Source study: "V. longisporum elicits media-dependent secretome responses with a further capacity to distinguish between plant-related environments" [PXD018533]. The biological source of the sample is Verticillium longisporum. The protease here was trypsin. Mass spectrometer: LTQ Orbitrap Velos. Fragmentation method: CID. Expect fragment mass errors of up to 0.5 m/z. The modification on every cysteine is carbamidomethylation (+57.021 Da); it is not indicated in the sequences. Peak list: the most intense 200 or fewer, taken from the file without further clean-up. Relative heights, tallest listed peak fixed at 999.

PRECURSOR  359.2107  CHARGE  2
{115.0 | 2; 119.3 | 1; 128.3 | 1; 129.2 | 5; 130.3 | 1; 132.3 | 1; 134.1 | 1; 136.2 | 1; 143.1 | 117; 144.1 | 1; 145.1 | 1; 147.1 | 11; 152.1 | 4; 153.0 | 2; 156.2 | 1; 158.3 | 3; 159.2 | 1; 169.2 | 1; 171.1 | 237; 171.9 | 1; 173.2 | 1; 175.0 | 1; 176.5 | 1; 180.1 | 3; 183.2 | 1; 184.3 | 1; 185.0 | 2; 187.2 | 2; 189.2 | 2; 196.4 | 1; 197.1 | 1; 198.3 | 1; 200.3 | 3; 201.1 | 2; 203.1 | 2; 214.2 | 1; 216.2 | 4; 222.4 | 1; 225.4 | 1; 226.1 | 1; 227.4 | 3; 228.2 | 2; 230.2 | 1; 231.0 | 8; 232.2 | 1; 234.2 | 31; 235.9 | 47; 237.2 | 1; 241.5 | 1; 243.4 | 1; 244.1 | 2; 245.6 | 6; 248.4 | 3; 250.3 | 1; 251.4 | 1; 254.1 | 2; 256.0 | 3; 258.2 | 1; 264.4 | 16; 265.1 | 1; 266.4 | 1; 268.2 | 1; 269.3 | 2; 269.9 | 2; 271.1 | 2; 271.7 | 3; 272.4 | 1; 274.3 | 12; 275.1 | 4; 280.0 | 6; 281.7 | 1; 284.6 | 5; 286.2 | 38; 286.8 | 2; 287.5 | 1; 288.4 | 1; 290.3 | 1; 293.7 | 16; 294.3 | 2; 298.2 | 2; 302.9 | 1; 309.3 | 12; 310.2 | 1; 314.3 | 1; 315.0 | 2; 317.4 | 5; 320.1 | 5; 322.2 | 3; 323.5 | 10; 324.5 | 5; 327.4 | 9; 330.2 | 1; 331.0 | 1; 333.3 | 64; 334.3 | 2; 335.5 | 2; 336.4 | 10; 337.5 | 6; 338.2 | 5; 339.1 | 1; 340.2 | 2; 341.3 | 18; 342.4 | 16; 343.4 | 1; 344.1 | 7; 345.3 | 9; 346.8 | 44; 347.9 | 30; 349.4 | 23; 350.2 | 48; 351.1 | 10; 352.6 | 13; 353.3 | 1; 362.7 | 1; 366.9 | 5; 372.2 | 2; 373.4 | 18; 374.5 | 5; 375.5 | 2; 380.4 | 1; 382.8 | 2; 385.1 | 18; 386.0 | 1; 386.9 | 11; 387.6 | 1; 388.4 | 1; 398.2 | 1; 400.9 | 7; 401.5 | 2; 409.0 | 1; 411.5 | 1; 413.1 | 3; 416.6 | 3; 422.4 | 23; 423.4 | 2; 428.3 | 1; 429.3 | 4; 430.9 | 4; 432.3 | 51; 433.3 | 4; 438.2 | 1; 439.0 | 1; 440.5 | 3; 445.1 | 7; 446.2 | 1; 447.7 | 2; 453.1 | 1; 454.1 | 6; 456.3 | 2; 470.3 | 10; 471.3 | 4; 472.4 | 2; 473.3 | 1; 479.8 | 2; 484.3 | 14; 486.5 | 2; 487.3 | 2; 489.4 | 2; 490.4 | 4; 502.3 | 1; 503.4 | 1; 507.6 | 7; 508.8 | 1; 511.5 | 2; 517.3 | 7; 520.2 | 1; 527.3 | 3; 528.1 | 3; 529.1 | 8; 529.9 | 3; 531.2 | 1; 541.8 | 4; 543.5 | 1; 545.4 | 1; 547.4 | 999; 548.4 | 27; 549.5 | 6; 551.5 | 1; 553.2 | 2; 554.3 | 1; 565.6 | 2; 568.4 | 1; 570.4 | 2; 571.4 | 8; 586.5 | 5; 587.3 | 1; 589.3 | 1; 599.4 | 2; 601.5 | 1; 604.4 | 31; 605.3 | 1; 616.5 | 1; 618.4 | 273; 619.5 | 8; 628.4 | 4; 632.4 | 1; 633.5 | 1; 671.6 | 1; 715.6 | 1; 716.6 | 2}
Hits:
* VADVVSK (prob. 0.99)
Modified residues: none; Formula: C31H56N8O11; Theoretical neutral mass: 716.4069 Da; Precursor mass error: -0.0 ppm; Matched intensity: 71%; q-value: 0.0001; Precursor neutral mass: 716.407 Da; Order taken from the database: S6-K7
Peak identities: 547.4 (y5), 618.4 (y6), 171.1 (b2), 143.1 (a2), 333.3 (y3), 432.3 (y4), 350.2 (prec-H2O++), 286.2 (b3), 234.2 (y2), 548.4 (y5 iso1), 619.5 (y6 iso1), 433.3 (y4 iso1)